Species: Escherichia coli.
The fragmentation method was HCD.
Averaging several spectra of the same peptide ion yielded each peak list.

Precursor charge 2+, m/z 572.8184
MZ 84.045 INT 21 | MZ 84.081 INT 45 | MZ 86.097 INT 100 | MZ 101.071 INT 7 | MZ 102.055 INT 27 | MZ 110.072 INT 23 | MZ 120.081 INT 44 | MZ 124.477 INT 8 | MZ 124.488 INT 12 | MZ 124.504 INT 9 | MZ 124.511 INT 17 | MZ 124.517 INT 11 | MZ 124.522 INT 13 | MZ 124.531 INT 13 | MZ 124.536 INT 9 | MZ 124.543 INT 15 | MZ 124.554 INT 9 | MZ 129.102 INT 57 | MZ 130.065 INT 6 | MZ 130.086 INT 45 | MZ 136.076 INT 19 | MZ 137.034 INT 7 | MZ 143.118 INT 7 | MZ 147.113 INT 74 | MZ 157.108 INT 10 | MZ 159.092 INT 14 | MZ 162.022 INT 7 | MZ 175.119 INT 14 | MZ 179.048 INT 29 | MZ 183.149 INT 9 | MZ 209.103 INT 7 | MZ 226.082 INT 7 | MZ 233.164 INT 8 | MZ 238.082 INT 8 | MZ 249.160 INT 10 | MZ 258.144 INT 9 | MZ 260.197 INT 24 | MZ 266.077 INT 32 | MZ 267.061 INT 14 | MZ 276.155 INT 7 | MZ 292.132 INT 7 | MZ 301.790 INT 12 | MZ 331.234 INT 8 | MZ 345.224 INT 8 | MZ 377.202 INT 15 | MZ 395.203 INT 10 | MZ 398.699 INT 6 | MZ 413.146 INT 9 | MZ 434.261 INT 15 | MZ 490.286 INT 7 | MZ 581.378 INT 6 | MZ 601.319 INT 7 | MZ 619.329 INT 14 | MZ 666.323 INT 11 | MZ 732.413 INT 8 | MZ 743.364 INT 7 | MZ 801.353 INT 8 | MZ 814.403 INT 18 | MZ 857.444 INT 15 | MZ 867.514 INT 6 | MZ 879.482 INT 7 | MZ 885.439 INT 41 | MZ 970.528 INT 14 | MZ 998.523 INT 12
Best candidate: RPAWMTAALK - fairly high, 90%
Mods: none
Backbone bonds with an ion: 4 of 9
Order taken from the database: R1-T6
Assignments: 147.113 is y1, 260.197 is y2, 331.234 is y3, 743.364 is b6, 814.403 is b7, 885.439 is b8, 998.523 is b9, 129.102 is y1-H2O, 130.086 is y1-NH3, 398.699 is b7-H2O 2+, 857.444 is a8, 970.528 is a9, 84.081 is imm. K-NH3, 86.097 is imm. L/I, 159.092 is imm. W